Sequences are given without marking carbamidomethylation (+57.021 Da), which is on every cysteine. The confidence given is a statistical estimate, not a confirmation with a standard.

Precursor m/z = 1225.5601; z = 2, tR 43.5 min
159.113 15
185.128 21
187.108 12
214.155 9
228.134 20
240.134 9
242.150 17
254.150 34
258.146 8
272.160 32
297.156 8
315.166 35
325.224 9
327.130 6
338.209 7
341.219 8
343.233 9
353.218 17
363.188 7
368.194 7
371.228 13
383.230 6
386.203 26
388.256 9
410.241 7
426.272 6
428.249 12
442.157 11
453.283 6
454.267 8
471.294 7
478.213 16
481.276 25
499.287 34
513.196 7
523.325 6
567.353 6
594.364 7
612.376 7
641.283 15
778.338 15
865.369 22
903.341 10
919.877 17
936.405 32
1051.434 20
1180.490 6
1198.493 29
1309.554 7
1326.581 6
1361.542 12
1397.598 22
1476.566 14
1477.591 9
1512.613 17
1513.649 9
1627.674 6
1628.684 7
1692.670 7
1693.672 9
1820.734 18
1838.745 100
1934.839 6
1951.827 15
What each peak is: 363.19 (y3) | 478.21 (y4) | 641.28 (y5) | 778.34 (y6) | 865.37 (y7) | 936.41 (y8) | 1051.43 (y9) | 1198.49 (y10) | 1397.60 (y12) | 1512.61 (y13) | 1838.75 (y16) | 919.88 (y16 2+) | 1951.83 (y17) | 185.13 (b2) | 272.16 (b3) | 371.23 (b4) | 499.29 (b5) | 612.38 (b6) | 258.15 (y2-H2O) | 1180.49 (y10-H2O) | 1820.73 (y16-H2O) | 254.15 (b3-H2O) | 353.22 (b4-H2O) | 481.28 (b5-H2O) | 594.36 (b6-H2O) | 343.23 (a4) | 471.29 (a5) | 159.11 (int(SV-CO)) | 187.11 (int(SV)) | 214.16 (int(QL-CO)) | 228.13 (int(VQ)) | 242.15 (int(QL)) | 297.16 (int(SVQ-H2O)) | 315.17 (int(SVQ)) | 327.13 (int(PND)) | 341.22 (int(VQL)) | 386.20 (int(ASVQ)) | 428.25 (int(SVQL)) | 442.16 (int(PNDD)) | 513.20 (int(PNDDA))
Leading candidate: IASVQLPNDDAQFDASHYDSEK
Probability correct: 99%
Protein match: Histone-binding protein RBBP4 (RBBP4, Q09028)
Location: 81-102
Species: Homo sapiens
Precursor neutral mass: 2449.106 Da
Order not shown by the fragments: I1-A2, P7-D9, A11-Q12, S20-K22

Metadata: The sample was taken from Homo sapiens. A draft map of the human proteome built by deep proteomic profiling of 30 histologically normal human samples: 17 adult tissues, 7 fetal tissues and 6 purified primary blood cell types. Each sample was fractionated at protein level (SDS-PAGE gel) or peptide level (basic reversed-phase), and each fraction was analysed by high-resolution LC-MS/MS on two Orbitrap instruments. Recorded for this sample: clinical group: histologically normal; time: adult; material: monocytes; extract: basic reversed-phase peptide fractionation; method: basic reversed-phase fractionation, LTQ Orbitrap Elite; fraction: 16. Fragmentation type: HCD.